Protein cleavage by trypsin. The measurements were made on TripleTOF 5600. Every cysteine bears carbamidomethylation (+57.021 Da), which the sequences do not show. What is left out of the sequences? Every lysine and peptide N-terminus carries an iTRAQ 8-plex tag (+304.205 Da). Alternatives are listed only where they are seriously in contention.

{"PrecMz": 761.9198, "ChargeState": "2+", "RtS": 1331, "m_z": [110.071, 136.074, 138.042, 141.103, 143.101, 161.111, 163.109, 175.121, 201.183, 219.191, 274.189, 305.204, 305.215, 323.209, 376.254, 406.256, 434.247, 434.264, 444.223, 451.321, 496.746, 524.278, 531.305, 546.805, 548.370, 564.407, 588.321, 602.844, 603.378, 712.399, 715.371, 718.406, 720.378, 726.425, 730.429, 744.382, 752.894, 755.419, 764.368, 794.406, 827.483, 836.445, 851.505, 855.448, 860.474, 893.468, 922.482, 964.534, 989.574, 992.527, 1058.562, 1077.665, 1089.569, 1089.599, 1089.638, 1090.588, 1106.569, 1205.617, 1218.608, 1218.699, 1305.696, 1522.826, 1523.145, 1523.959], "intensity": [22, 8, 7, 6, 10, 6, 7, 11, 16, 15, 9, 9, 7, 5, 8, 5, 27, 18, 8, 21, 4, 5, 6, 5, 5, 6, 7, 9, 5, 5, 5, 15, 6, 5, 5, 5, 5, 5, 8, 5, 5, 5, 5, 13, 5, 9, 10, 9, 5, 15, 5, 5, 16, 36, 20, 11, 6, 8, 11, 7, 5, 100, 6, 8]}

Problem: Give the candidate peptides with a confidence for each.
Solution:
1) EPVYEVVEVR 99%

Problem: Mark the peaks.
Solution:
Imm-Y 136.07
y1+ 175.12
y2+ 274.19
tag ion 305.22
a1+ 406.26
b1+ 434.26
b2+ 531.31
y6-H2O+ 712.40
y7+ 893.47
b5+ 922.48
y8+ 992.53
y9+ 1089.60

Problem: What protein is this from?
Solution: Magnesium transporter (Ahy_A08g039404, A0A445BW74), residues 133 to 142 (not unique: other genes encoding it, 1).